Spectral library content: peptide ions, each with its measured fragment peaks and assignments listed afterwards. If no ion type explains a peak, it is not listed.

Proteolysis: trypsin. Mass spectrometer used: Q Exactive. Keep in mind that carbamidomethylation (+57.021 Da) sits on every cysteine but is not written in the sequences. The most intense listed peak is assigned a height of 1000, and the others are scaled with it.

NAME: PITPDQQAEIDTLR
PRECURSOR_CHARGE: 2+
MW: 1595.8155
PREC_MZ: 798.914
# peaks
175.118 ... 207 "y1" | 183.148 ... 640 "a2" | 185.091 ... 36 "int(PD-CO)" |
211.143 ... 576 "b2" | 213.086 ... 62 "int(PD)" | 215.138 ... 200 "int(IT)" |
312.190 ... 418 "b3" | 341.144 ... 63 "int(PDQ)" | 358.157 ... 75 "int(EID)" |
389.249 ... 328 "y3" | 469.200 ... 97 "int(PDQQ)" | 504.271 ... 52 "y4" |
643.319 ... 167 "y11^2" | 693.837 ... 165 "y12^2" | 746.401 ... 158 "y6" |
817.440 ... 354 "y7" | 945.493 ... 167 "y8" | 1056.516 ... 75 "y9-NH3" |
1073.554 ... 159 "y9" | 1074.557 ... 161 "y9+i" | 1188.580 ... 186 "y10" |
1285.629 ... 1000 "y11" | 1386.677 ... 335 "y12"
Confidence: 99%

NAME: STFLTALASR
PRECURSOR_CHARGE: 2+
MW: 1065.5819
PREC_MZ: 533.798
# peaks
157.132 ... 26 "int(AL-CO)" | 158.091 ... 49 "y1-NH3" | 159.077 ... 10 "int(AS)" |
161.091 ... 168 "a2" | 171.075 ... 109 "b2-H2O" | 173.090 ... 49 "int(TA)" |
175.118 ... 175 "y1" | 185.127 ... 18 "int(AL)" | 187.142 ... 68 "int(LT-CO)" |
189.086 ... 148 "b2" | 197.127 ... 47 "int(LT-H2O)" | 215.137 ... 67 "int(LT)" |
221.127 ... 68 "int(TF-CO)" | 231.110 ... 18 "int(TF-H2O)" | 233.163 ... 233 "int(FL-CO)" |
245.123 ... 73 "y2-NH3" | 249.122 ... 27 "int(TF)" | 261.158 ... 110 "int(FL)" |
262.150 ... 59 "y2" | 268.164 ... 17 "int(LTA-H2O)" | 286.174 ... 47 "int(LTA)" |
316.159 ... 67 "y3-NH3" | 318.143 ... 489 "b3-H2O" | 333.185 ... 164 "y3" |
336.152 ... 91 "b3" | 344.196 ... 45 "int(TFL-H2O)" | 357.210 ... 15 "int(TALA)" |
362.206 ... 42 "int(TFL)" | 429.243 ... 14 "y4-NH3" | 446.267 ... 212 "y4" |
500.278 ... 16 "y5-NH3" | 517.305 ... 378 "y5" | 600.340 ... 44 "y6-H2O" |
618.352 ... 1000 "y6" | 713.421 ... 72 "y7-H2O" | 731.434 ... 514 "y7" |
860.487 ... 26 "y8-H2O" | 878.502 ... 308 "y8"
Confidence: 99%

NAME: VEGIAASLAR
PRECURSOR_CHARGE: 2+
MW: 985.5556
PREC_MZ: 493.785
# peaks
157.133 ... 35 "int(IA-CO)" | 158.091 ... 41 "y1-NH3" | 159.076 ... 30 "int(AS)" |
169.061 ... 27 "int(EG-H2O)" | 171.112 ... 88 "int(GI)" | 175.118 ... 197 "y1" |
185.127 ... 17 "int(IA)" | 187.070 ... 48 "int(EG)" | 201.122 ... 718 "a2" |
229.116 ... 462 "b2" | 242.149 ... 40 "int(GIA)" | 246.155 ... 31 "y2" |
254.148 ... 54 "int(ASL-H2O)" | 268.129 ... 15 "b3-H2O" | 272.160 ... 38 "int(ASL)" |
282.144 ... 48 "int(EGI-H2O)" | 286.138 ... 453 "b3" | 300.154 ... 46 "int(EGI)" |
343.197 ... 16 "int(IAAS)" | 359.238 ... 28 "y3" | 371.188 ... 14 "int(EGIA)" |
446.269 ... 163 "y4" | 517.307 ... 316 "y5" | 570.335 ... 13 "y6-H2O" |
571.314 ... 29 "y6-NH3" | 588.343 ... 888 "y6" | 701.427 ... 94 "y7" |
740.438 ... 14 "y8-H2O" | 741.428 ... 28 "y8-NH3" | 758.448 ... 1000 "y8" |
869.477 ... 55 "y9-H2O" | 887.492 ... 214 "y9"
Confidence: 99%